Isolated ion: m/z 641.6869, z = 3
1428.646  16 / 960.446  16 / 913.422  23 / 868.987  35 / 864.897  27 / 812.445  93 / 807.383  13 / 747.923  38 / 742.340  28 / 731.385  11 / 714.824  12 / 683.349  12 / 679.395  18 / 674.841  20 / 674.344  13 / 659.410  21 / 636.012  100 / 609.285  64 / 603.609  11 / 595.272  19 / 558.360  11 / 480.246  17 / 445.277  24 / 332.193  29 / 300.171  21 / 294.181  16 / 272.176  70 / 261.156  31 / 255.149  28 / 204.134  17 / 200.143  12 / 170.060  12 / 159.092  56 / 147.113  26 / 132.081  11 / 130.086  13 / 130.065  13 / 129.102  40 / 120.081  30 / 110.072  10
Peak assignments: imm(H) (110.072) | y1-H2O (129.102) | y1-NH3 (130.086) | y1 (147.113) | imm(W) (159.092) | y2 (204.134) | y3 (261.156) | a2 (272.176) | b2 (300.171) | y4 (332.193) | y5 (445.277) | y6 (558.360) | p-NH3 3+ (636.012) | y7 (659.410) | b12-H2O 2+ (674.344) | b12-NH3 2+ (674.841) | y14 2+ (679.395) | b12 2+ (683.349) | b13-NH3 2+ (731.385) | y15 2+ (747.923) | y16 2+ (812.445) | y17 2+ (868.987)
Shortlist: {"WLEHARSSPSLTILAGGK": "confident"}
Modifications: none; Formula: C86H139N25O25; Calculated mass: 1922.0374 Da; Mass error: +0.8 ppm; Protein's organism: Homo sapiens; Precursor neutral mass: 1922.039 Da

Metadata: The analysed material came from Homo sapiens. Sample conditions: method: Q Exactive, LC-MS/MS. The protease used was trypsin. MS/MS fragmentation: HCD.